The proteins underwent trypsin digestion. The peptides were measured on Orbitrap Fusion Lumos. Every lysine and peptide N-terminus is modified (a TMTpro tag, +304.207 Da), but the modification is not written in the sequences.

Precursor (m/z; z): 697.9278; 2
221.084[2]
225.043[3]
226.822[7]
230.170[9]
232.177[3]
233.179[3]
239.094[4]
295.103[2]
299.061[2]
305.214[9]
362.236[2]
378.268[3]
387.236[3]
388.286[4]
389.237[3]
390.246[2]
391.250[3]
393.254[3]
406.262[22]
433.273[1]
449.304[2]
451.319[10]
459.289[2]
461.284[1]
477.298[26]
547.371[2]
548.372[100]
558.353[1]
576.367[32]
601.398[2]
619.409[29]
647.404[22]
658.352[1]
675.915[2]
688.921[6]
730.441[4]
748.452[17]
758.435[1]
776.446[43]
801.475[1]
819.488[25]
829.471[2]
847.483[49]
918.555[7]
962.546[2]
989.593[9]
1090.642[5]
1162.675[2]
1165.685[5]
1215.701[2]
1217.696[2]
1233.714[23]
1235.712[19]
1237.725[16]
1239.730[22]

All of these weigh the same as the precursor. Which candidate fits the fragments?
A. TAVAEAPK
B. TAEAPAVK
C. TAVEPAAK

Option A.

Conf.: almost certain
What each peak is: y2 at 548.37 | b6 at 847.48 | b5 at 776.45 | b3 at 576.37 | y3 at 619.41 | b2 at 477.30 | y5 at 819.49 | b4 at 647.40 | b1 at 406.26 | y4 at 748.45 | y1 at 451.32 | y7 at 989.59 | whole tag at 305.21 | y6 at 918.56 | prec-H2O(2+) at 688.92 | y4-H2O at 730.44 | a1 at 378.27 | a2 at 449.30 | b6-H2O at 829.47 | b2-H2O at 459.29 | y3-H2O at 601.40 | y5-H2O at 801.48 | b5-H2O at 758.44 | b3-H2O at 558.35